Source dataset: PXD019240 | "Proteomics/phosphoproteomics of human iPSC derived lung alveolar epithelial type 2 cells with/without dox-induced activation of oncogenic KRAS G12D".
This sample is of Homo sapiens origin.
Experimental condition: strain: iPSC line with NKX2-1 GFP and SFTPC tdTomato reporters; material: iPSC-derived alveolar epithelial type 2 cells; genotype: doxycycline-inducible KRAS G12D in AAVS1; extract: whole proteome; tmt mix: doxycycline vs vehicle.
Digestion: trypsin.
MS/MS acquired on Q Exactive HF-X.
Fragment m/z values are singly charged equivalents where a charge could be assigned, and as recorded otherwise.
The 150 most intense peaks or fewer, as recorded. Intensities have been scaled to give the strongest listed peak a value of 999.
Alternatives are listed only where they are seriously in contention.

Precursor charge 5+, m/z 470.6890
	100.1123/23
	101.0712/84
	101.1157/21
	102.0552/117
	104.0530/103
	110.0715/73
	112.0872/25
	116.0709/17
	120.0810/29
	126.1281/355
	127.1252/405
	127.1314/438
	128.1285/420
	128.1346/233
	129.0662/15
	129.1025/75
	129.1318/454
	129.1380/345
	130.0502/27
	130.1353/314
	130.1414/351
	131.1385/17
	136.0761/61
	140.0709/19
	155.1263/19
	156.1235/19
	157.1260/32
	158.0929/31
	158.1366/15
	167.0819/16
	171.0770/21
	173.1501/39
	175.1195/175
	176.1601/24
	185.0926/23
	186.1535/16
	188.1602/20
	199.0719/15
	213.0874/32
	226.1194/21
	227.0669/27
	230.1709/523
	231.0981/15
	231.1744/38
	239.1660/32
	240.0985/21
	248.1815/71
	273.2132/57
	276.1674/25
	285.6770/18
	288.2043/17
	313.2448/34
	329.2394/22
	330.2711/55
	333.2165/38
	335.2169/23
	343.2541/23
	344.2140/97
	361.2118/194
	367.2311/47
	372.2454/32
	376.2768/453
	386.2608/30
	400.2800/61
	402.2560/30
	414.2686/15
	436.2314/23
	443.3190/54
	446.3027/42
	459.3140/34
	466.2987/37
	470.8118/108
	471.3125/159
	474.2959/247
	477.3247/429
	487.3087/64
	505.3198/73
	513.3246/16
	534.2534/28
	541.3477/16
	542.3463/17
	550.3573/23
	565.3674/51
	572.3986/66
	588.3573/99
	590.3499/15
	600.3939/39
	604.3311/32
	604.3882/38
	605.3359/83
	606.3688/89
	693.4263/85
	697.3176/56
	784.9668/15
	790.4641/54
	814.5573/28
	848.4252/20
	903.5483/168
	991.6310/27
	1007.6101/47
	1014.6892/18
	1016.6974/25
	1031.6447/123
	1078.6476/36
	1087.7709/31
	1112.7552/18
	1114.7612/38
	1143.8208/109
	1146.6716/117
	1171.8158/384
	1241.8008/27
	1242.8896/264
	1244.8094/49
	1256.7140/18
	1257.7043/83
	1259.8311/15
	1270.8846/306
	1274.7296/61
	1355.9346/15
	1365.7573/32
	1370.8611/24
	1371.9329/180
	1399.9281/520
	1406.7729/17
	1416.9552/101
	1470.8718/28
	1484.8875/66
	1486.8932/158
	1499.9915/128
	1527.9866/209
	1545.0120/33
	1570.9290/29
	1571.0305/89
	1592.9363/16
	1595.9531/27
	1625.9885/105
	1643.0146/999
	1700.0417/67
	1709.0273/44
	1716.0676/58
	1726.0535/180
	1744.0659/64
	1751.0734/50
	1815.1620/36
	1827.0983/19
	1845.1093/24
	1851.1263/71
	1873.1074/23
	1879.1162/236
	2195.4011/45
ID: (tmt)-NLK(tmt)K(tmt)VEQDTETK(tmt), almost certain, 99%
Modifications: a TMT 6/10/11-plex tag on the N-terminus, a TMT 6/10/11-plex tag on K3, a TMT 6/10/11-plex tag on K4 and a TMT 6/10/11-plex tag on K12
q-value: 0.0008
From protein: Insulin-like growth factor 2 mRNA-binding protein 1 (IGF2BP1, Q9NZI8)
Measured neutral mass: 2348.409 Da
Assignments: 1643.0146 [b8], 230.1709 [intact tag], 1399.9281 [b6], 129.1318 [reporter ion], 376.2768 [y1], 127.1314 [reporter ion], 477.3247 [y2], 128.1285 [reporter ion], 127.1252 [reporter ion], 1171.8158 [b4], 126.1281 [reporter ion], 130.1414 [reporter ion], 129.1380 [reporter ion], 130.1353 [reporter ion], 1270.8846 [b5], 1242.8896 [a5], 128.1346 [reporter ion], 1527.9866 [b7], 1371.9329 [a6], 1726.0535 [b9-18], 1499.9915 [a7], 102.0552 [Imm-E], 1143.8208 [a4], 1625.9885 [b8-17], 588.3573 [y3-18], 344.2140 [b1], 606.3688 [y3], 101.0712 [Imm-Q], 1744.0659 [b9], 1716.0676 [a9], 231.1744 [intact tag iso1], 459.3140 [y2-18], 213.0874 [internal TE-18], 239.1660 [y2^2], 814.5573 [b3], 1845.1093 [a10], 1873.1074 [b10], 131.1385 [reporter ion], 231.0981 [internal TE]